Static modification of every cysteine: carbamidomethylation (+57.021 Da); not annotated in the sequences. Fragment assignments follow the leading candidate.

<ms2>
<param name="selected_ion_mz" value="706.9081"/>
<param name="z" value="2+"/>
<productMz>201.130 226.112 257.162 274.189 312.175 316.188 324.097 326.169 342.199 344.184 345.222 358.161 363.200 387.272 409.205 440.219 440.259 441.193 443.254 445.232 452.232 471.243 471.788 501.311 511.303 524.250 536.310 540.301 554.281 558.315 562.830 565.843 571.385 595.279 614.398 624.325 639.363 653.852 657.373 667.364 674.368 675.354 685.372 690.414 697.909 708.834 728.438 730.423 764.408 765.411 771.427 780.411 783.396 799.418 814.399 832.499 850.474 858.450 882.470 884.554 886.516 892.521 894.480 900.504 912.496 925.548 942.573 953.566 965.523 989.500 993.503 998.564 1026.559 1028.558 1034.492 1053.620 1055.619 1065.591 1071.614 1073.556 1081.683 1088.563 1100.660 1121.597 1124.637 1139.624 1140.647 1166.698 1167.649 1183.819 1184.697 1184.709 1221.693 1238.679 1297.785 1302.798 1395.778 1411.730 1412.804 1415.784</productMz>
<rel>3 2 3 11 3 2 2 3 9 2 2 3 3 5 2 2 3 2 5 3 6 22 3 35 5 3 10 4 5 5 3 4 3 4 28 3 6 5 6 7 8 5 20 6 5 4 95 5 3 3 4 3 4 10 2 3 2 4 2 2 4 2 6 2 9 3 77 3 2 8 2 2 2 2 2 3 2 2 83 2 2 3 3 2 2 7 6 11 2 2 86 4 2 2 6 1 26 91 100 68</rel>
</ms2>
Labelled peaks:
274.189: y2 +VR
387.272: y3 +I
501.311: y4 +N
614.398: y5 +I
728.438: y6 +N
942.573: y7 +K[+86.0368]
471.788: y7++
1071.614: y8 +E
536.310: y8++
1184.697: y9 +L
1297.785: y10 +L
342.199: b3 +DLL
471.243: b4 +E
685.372: b5 +K[+86.0368]
799.418: b6 +N
912.496: b7 +I
1026.559: b8 +N
1139.624: b9 +I
1238.679: b10 +V
257.162: y2-NH3
925.548: y7-NH3
1053.620: y8-H2O
1166.698: y9-H2O
667.364: b5-H2O
894.480: b7-H2O
771.427: a6
697.909: precursor-H2O++
1412.804: precursor
Top candidate: DLLEK[+86.0368]NINIVR
Est. probability: 90%
Mods: hydroxyisobutyrylation on K5
Intensity explained: 62%
Bond coverage: 10 of 10
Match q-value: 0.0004
Protein match: Aconitate hydratase, mitochondrial (Aco2, Q99KI0)
Observed mass: 1411.802 Da

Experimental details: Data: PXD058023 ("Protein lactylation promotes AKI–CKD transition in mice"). The sample was prepared from Mus musculus. The proteins had been digested by trypsin. The mass spectrometer was timsTOF Pro. Fragments with a clear isotope pattern were recalculated as singly charged ions.